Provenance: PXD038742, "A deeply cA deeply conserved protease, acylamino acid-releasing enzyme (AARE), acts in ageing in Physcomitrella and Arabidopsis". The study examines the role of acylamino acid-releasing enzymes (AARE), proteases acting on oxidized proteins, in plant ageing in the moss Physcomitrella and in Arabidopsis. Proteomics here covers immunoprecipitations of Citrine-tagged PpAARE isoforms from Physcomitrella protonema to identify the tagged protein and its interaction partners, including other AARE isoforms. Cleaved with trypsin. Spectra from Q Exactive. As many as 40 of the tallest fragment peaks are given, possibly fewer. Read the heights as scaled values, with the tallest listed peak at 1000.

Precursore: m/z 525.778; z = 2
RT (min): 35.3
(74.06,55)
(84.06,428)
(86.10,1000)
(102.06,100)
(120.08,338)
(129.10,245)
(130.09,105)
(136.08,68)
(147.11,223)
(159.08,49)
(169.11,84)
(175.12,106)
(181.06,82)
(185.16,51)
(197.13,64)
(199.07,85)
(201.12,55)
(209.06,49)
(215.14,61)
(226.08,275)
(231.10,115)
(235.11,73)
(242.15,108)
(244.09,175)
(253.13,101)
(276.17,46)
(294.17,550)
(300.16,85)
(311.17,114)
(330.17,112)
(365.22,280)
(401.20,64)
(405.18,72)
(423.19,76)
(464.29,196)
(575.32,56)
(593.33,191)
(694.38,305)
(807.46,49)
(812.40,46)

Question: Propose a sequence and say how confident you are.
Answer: ENITEVAFK
Reliability: very high, 99%

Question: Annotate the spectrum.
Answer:
  74.06 T immonium
  86.10 L/I immonium
  102.06 a1
  120.08 F immonium
  129.10 y1-H2O
  130.09 y1-NH3
  147.11 y1
  197.13 IT-H2O internal
  215.14 IT internal
  226.08 b2-H2O
  231.10 TE internal
  244.09 b2
  276.17 y2-H2O
  300.16 EVA internal
  330.17 TEV internal
  365.22 y3
  401.20 TEVA internal
  464.29 y4
  575.32 y5-H2O
  593.33 y5
  694.38 y6
  807.46 y7

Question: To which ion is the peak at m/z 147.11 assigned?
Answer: The peak at m/z 147.11 is the ion y1, which here means the last residue (K), charge 1+.